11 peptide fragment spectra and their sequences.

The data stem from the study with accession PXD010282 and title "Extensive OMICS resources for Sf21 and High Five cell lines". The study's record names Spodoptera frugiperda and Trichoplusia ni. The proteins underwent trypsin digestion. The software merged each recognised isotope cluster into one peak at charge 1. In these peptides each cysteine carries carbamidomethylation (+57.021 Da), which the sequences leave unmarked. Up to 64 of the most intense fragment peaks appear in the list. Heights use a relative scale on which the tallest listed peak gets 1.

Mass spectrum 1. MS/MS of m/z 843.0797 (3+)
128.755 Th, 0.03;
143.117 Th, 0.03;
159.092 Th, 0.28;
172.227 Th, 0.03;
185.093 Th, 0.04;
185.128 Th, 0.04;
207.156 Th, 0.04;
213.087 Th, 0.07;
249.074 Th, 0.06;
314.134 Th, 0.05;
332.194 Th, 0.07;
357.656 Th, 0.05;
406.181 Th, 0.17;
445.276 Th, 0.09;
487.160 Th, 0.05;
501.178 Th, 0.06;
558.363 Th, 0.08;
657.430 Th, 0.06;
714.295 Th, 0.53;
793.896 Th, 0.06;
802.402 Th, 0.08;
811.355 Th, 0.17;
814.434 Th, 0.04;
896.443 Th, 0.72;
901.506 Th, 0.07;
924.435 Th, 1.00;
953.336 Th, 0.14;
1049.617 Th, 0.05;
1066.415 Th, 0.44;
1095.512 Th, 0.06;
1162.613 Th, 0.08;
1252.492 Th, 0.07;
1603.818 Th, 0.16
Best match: GRPQCDPIPDTQNFDEVLLNAK
Confidence in the match: strong, 90%
Measured neutral mass: 2526.217 Da | Order not shown by the fragments: G1-D6, P9-Q12, N13-F14, D15-E16, N20-K22
Fragment annotation: int DP-CO 185.093; int DP 213.087; int PDT 314.134; y3 332.194; b6^2 357.656; b7^2 406.181; y4 445.276; int PQCD 501.178; y5 558.363; y6 657.430; b6 714.295; y14-NH3^2 793.896; y14^2 802.402; b7 811.355; a8 896.443; y8 901.506; b8 924.435; y10 1162.613; y14 1603.818

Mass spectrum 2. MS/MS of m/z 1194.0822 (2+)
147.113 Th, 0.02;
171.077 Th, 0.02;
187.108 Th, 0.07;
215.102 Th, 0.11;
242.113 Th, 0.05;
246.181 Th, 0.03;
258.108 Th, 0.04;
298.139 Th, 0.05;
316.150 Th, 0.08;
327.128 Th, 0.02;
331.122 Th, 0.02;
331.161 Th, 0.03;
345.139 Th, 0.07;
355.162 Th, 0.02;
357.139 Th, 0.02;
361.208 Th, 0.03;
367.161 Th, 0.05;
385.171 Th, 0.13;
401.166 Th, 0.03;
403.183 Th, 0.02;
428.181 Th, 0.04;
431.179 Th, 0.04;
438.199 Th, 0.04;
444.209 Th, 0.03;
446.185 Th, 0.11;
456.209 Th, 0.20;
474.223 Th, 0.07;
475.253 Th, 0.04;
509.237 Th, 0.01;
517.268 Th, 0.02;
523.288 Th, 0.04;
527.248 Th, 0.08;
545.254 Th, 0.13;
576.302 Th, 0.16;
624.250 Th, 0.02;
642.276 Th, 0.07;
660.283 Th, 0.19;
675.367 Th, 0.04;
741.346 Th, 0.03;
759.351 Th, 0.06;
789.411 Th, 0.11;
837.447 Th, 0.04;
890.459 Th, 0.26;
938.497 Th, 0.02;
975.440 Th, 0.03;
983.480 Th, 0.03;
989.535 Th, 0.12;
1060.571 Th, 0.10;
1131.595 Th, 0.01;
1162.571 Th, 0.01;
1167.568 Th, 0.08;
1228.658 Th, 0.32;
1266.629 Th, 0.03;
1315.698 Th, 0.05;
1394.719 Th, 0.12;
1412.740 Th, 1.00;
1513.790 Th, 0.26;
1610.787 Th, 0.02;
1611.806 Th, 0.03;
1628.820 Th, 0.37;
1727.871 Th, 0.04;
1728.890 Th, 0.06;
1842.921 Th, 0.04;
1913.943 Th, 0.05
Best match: DVTSAADVDTPSPAAVTNVTNDVK
Confidence in the match: very strong, 99%
Measured neutral mass: 2386.150 Da | Order not shown by the fragments: D1-V2
Fragment annotation: y1 147.113; a2 187.108; b2 215.102; y2 246.181; int AAD 258.108; b3-H2O 298.139; b3 316.150; int TSAA 331.161; int SAAD 345.139; y3 361.208; b4-H2O 385.171; int ADVD 401.166; b4 403.183; int DVDT 431.179; b5-H2O 456.209; b5 474.223; y4 475.253; int PSPAAV 523.288; b6-H2O 527.248; b6 545.254; y5 576.302; b7-H2O 642.276; b7 660.283; y6 675.367; b8-H2O 741.346; b8 759.351; y7 789.411; y8 890.459; b10 975.440; y9 989.535; y10 1060.571; y11 1131.595; y12 1228.658; y13 1315.698; y14-H2O 1394.719; y14 1412.740; y15 1513.790; y16-H2O 1610.787; y16-NH3 1611.806; y16 1628.820; y17 1727.871; y18 1842.921; y19 1913.943

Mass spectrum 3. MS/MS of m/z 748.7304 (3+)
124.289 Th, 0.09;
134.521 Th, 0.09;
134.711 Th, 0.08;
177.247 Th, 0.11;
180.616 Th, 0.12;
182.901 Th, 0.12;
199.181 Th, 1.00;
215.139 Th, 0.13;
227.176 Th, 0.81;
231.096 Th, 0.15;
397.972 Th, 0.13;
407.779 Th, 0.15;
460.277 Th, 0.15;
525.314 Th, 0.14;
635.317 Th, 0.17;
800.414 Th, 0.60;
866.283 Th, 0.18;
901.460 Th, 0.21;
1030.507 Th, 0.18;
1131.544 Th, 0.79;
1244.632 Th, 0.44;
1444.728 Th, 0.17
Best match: LIITETESLLTETPHTNGFK
Confidence in the match: strong, 90%
Measured neutral mass: 2243.169 Da | Order not shown by the fragments: I3-E7, S8-L9, P14-K20
Fragment annotation: a2 199.181; int IT 215.139; b2 227.176; int TE 231.096; y7 800.414; y8 901.460; y9 1030.507; y10 1131.544; y11 1244.632; y13 1444.728

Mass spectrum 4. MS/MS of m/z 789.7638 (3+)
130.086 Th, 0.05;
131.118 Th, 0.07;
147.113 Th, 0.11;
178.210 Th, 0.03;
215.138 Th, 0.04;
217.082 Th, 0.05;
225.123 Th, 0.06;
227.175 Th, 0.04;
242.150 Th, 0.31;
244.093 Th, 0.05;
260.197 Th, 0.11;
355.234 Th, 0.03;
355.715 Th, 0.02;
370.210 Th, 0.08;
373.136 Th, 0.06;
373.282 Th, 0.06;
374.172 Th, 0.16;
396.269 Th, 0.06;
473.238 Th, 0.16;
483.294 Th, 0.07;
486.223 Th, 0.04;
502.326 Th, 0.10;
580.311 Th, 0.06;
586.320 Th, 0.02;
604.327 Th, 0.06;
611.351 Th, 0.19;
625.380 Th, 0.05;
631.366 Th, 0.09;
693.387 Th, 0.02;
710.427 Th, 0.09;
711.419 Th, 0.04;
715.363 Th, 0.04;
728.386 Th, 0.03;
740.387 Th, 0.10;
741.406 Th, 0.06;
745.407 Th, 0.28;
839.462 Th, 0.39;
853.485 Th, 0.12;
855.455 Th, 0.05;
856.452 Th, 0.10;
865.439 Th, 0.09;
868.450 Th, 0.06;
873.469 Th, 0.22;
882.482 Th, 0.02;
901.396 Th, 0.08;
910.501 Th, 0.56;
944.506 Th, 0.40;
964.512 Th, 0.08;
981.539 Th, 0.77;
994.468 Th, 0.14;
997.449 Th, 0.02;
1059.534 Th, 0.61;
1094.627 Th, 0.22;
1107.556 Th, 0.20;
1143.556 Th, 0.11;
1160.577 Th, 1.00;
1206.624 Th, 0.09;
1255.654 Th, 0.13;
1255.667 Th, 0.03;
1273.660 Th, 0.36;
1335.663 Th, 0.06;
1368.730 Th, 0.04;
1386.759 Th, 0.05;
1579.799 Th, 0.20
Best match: LQLQQVEAALLTDAQNEELLK
Confidence in the match: very strong, 99%
Measured neutral mass: 2366.270 Da | Order not shown by the fragments: L1-Q2
Fragment annotation: y1-NH3 130.086; y1 147.113; int LT 215.138; int TD 217.082; b2-NH3 225.123; int LL 227.175; b2 242.150; int NE 244.093; y2 260.197; b3 355.234; int QLQ 370.210; int NEE 373.136; y3 373.282; b4 483.294; int NEEL 486.223; y4 502.326; b5 611.351; y5 631.366; b6-NH3 693.387; b6 710.427; y6-NH3 728.386; y6 745.407; b7 839.462; y7-H2O 855.455; y7-NH3 856.452; y7 873.469; b8 910.501; y8 944.506; b9-NH3 964.512; b9 981.539; y9 1059.534; b10 1094.627; y10-NH3 1143.556; y10 1160.577; y11-H2O 1255.654; y11 1273.660; y12-H2O 1368.730; y12 1386.759

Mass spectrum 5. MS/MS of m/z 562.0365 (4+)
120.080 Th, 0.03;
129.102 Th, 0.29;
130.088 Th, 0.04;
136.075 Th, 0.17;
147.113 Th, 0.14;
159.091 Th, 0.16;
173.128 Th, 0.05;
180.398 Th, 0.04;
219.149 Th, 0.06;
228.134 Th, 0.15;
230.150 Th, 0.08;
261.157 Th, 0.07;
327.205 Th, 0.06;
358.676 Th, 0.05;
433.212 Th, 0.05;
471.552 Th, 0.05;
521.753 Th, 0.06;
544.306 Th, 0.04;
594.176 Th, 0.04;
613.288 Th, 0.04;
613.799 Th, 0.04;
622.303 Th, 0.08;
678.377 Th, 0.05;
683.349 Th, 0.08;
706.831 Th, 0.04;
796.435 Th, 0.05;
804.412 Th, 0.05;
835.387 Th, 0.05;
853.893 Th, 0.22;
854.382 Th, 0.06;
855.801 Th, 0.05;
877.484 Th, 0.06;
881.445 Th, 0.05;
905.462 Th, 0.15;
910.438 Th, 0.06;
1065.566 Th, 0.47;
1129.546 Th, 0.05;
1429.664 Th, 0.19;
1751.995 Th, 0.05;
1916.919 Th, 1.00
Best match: VTKPLGGYWNSHTDDVTQVK
Confidence in the match: very strong, 99%
Measured neutral mass: 2244.117 Da | Order not shown by the fragments: V1-K3, S11-H12, D14-V19
Fragment annotation: y1-H2O 129.102; y1-NH3 130.088; immonium Y 136.075; y1 147.113; immonium W 159.091; a2 173.128; int QV 228.134; int TK 230.150; b7^2 327.205; y11-H2O^2 613.288; y11^2 622.303; y12-NH3^2 706.831; y7 804.412; y15^2 853.893; y8 905.462; y16^2 910.438; y10 1129.546; y12 1429.664; y17 1916.919

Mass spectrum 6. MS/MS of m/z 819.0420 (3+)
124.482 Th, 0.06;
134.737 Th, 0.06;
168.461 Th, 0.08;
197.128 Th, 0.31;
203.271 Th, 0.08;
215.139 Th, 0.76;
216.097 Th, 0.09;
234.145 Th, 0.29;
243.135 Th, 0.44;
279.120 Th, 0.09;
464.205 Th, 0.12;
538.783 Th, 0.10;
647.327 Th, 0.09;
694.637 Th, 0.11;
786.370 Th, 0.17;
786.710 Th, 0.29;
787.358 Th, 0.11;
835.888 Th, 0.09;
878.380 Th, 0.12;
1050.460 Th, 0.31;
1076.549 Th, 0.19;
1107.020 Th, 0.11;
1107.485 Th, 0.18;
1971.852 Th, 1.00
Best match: ELLQSESPDRSEEYSLQDDSK
Confidence in the match: strong, 90%
Measured neutral mass: 2454.104 Da | Order not shown by the fragments: E1-L2, S5-Q17, S20-K21
Fragment annotation: a2 215.139; int QS 216.097; y2 234.145; b2 243.135; y4 464.205; y18^2 1050.460; y17 1971.852

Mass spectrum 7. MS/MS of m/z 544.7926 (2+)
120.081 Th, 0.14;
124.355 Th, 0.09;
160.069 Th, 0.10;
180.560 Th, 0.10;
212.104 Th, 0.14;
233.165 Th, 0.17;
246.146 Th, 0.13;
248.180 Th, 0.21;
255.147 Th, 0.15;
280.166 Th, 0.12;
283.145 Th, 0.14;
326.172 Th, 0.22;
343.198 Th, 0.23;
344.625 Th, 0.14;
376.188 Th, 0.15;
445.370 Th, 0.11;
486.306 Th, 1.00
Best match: FLDWIAPNL
Confidence in the match: strong, 90%
Measured neutral mass: 1087.571 Da | Order not shown by the fragments: F1-D3, W4-A6, N8-L9
Fragment annotation: immonium F 120.081; a2 233.165; y2 246.146; y3-NH3 326.172; y3 343.198; b3 376.188

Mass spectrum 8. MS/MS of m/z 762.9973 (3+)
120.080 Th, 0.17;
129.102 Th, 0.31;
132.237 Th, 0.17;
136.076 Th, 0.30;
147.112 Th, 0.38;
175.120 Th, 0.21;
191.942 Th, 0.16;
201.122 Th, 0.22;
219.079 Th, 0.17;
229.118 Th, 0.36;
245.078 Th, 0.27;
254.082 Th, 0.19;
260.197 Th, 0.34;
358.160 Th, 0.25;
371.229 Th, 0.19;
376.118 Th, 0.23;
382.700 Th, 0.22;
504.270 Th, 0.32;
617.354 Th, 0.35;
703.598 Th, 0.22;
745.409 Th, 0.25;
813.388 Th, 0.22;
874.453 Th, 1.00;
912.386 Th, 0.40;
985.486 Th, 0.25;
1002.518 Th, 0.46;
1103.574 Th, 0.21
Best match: LDMDEYAECGTQEQIDEIK
Confidence in the match: very strong, 99%
Measured neutral mass: 2285.970 Da | Order not shown by the fragments: L1-D2, M3-G10, D16-E17
Fragment annotation: y1-H2O 129.102; immonium Y 136.076; y1 147.112; a2 201.122; b2 229.118; int DE 245.078; y2 260.197; int IDE 358.160; y3-H2O 371.229; int MDE 376.118; y4 504.270; y5 617.354; y6 745.409; y7 874.453; y8-NH3 985.486; y8 1002.518; y9 1103.574

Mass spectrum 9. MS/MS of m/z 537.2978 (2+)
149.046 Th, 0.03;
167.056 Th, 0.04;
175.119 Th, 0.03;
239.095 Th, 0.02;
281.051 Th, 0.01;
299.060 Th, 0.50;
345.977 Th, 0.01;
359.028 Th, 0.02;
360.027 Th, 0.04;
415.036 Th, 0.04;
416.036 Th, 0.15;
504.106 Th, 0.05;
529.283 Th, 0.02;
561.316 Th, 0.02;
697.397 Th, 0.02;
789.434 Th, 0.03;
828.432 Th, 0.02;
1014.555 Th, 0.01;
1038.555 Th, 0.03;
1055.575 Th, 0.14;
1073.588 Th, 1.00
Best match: QRVEAIMAR
Confidence in the match: strong, 90%
Measured neutral mass: 1072.581 Da | Order not shown by the fragments: Q1-R2, V3-E4, A5-I6
Fragment annotation: y1 175.119; y5 561.316; b6 697.397; y7 789.434; b7 828.432; precursor 1073.588

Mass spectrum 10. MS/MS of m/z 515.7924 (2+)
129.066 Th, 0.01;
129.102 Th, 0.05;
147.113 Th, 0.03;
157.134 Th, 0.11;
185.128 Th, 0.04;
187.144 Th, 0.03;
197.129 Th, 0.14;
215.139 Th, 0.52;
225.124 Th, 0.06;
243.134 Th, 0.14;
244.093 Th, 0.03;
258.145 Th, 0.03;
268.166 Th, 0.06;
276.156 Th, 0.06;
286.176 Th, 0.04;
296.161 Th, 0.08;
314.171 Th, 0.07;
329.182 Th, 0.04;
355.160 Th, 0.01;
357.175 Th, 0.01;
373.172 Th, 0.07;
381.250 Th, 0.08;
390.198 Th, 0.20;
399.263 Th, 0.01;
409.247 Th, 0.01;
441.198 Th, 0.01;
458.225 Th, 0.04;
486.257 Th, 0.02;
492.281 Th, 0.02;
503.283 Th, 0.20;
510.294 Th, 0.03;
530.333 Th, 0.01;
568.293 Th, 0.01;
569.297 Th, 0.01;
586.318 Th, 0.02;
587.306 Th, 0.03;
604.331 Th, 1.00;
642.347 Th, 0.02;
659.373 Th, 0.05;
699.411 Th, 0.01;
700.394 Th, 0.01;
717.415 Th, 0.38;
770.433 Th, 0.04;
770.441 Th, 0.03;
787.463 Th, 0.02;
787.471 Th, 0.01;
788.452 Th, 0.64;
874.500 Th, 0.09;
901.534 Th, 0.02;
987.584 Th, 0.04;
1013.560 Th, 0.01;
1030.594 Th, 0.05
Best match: ELAITLNEK
Confidence in the match: very strong, 99%
Measured neutral mass: 1029.570 Da | Order not shown by the fragments: none
Fragment annotation: y1-H2O 129.102; y1 147.113; int LA-CO 157.134; int LA 185.128; a2 215.139; b2-H2O 225.124; b2 243.134; int NE 244.093; y2-H2O 258.145; y2 276.156; a3 286.176; b3-H2O 296.161; b3 314.171; int TLN 329.182; int LNE 357.175; y3-NH3 373.172; y3 390.198; int LAIT 399.263; b4-H2O 409.247; int TLNE 458.225; y4-NH3 486.257; y4 503.283; b5-H2O 510.294; y5-H2O 586.318; y5-NH3 587.306; y5 604.331; y6-H2O 699.411; y6-NH3 700.394; y6 717.415; y7-H2O 770.441; y7 788.452; y8 901.534

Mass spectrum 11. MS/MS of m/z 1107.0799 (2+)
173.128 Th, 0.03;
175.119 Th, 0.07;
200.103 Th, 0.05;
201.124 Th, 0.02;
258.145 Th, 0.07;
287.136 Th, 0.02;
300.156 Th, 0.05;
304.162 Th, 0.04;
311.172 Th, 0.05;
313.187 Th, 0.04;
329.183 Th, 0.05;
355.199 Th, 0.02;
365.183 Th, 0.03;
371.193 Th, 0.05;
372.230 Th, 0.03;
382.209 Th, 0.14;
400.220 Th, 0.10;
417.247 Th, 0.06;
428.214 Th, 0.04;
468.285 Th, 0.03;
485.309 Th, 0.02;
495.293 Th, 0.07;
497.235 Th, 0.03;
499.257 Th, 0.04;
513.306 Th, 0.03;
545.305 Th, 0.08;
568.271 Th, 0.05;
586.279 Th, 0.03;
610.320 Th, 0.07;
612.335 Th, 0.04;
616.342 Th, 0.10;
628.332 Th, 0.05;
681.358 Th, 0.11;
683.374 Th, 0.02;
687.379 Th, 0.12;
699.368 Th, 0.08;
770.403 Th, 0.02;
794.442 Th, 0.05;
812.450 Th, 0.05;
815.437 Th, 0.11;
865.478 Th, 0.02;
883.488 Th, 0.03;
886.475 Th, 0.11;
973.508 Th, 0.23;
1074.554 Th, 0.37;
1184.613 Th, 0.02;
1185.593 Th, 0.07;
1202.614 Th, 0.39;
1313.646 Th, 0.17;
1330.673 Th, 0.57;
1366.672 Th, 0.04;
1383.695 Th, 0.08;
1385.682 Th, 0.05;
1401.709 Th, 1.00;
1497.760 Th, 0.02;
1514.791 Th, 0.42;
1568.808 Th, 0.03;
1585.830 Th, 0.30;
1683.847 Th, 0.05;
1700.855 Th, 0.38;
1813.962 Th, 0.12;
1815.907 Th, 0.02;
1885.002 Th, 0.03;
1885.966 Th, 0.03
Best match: SLGAALDALAQQTSAQAAQLER
Confidence in the match: very strong, 99%
Measured neutral mass: 2212.145 Da | Order not shown by the fragments: S1-L2
Fragment annotation: a2 173.128; y1 175.119; int AQ 200.103; b2 201.124; b3 258.145; y2-NH3 287.136; int ALD 300.156; y2 304.162; b4-H2O 311.172; int LAQ 313.187; b4 329.183; int QLE 371.193; b5-H2O 382.209; b5 400.220; y3 417.247; a6 485.309; b6-H2O 495.293; b6 513.306; y4 545.305; b7-H2O 610.320; y5 616.342; b7 628.332; b8-H2O 681.358; y6 687.379; b8 699.368; b9-H2O 794.442; b9 812.450; y7 815.437; b10-H2O 865.478; b10 883.488; y8 886.475; y9 973.508; y10 1074.554; y11-H2O 1184.613; y11-NH3 1185.593; y11 1202.614; y12-NH3 1313.646; y12 1330.673; y13-H2O 1383.695; y13 1401.709; y14-NH3 1497.760; y14 1514.791; y15-NH3 1568.808; y15 1585.830; y16-NH3 1683.847; y16 1700.855